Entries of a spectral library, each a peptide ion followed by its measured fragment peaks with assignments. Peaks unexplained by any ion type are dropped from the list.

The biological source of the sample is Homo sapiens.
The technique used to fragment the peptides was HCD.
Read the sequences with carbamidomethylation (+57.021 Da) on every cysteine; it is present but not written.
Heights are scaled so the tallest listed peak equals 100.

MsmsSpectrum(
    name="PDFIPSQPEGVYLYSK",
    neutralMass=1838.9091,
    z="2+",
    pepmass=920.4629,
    data={120.081: (3, "imm(F)"), 129.102: (3, "y1-H2O"), 136.075: (2, "imm(Y)"), 147.113: (2, "y1"), 157.097: (2, "int(GV)"), 185.092: (2, "a2"), 213.087: (43, "b2"), 234.146: (3, "y2"), 360.155: (100, "b3"), 397.209: (3, "y3"), 445.245: (26, "a4"), 473.240: (15, "b4"), 673.354: (8, "y5"), 684.355: (3, "y12^2"), 829.453: (8, "y7"), 1055.539: (26, "y9"), 1270.636: (3, "y11"), 1367.689: (59, "y12")}
)
Confidence: 99%